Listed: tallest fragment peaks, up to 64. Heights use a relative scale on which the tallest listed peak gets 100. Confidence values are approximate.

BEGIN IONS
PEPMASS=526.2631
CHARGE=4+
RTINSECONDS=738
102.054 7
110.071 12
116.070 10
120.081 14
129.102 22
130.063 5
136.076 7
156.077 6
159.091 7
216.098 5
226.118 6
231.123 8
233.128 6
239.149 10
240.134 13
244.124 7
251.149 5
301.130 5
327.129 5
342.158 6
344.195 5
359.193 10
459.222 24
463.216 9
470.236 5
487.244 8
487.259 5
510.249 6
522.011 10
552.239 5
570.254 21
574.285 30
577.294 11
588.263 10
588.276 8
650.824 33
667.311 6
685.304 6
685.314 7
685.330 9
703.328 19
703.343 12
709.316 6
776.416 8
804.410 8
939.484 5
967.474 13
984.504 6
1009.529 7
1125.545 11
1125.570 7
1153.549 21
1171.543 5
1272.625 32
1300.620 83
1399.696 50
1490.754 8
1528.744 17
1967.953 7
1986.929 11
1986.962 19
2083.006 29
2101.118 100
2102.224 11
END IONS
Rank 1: GSGSKHLHYWFVESQKDP [99%]
PTMs: none | Calculated monoisotopic mass: 2101.0017 Da | Intensity explained: 60% | Taxon: Homo sapiens | Order not fixed by the main ion series: G1-H8, K16-D17
Identified fragments: 102.054 (immonium E); 110.071 (immonium H); 116.070 (y1); 120.081 (immonium F); 136.076 (immonium Y); 159.091 (immonium W); 216.098 (SQ internal); 244.124 (y4++); 251.149 (HL internal); 301.130 (HY internal); 342.158 (y3-NH3); 344.195 (SQK internal); 359.193 (y3); 459.222 (SQKD internal); 463.216 (FVES internal); 470.236 (y4-NH3); 487.244 (y4); 510.249 (b13+++); 522.011 (precursor-NH3++++); 574.285 (y5); 577.294 (b10++); 650.824 (b11++); 685.314 (y6-H2O); 703.328 (y6); 709.316 (y11-H2O++); 776.416 (a8); 804.410 (b8); 939.484 (a9); 967.474 (b9); 1125.570 (a10); 1153.549 (b10); 1272.625 (a11); 1300.620 (b11); 1399.696 (b12); 1528.744 (b13); 1986.962 (b17)

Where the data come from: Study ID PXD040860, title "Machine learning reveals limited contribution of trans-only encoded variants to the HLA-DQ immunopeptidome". This sample is of Homo sapiens origin. Sample conditions: run type: fraction series; strain: IHW09061; material: HLA-homozygous B lymphoblastoid cells; medium: RPMI with 15% fetal bovine serum and sodium pyruvate; extract: HLA-DQ-bound peptides (SPVL3 antibody affinity eluate); fraction: RP-HPLC fraction 21. The peptides were analyzed without enzymatic digestion. Analysis was carried out on TripleTOF 5600.